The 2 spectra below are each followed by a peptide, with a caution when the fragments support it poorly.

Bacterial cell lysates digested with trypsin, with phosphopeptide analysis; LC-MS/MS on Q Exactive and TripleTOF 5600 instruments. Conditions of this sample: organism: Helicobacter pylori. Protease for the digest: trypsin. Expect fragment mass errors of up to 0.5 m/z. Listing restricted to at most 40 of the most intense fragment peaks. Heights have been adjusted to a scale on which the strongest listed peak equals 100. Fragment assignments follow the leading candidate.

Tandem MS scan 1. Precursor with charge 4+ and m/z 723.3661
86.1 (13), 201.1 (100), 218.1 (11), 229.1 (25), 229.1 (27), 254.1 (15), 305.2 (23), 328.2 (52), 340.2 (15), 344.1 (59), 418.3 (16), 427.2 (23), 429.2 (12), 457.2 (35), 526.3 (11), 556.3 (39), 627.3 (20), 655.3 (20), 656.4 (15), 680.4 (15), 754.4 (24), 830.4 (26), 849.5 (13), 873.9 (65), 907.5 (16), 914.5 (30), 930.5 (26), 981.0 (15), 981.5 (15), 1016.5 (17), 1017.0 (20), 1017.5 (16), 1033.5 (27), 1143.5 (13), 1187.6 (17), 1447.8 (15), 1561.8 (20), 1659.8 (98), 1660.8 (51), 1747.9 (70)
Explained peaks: none
Best match: no confident match

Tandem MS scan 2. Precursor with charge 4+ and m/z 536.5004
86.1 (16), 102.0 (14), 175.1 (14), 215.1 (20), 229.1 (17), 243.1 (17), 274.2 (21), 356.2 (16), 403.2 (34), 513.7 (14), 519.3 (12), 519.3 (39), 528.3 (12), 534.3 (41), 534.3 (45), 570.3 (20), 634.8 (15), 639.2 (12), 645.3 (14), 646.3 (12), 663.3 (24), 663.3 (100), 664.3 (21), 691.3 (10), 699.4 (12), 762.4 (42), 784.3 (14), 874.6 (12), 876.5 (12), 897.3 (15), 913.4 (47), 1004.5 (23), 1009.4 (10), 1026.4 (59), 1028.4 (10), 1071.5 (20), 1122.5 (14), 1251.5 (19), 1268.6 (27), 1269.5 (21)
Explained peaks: none
Best match: not identified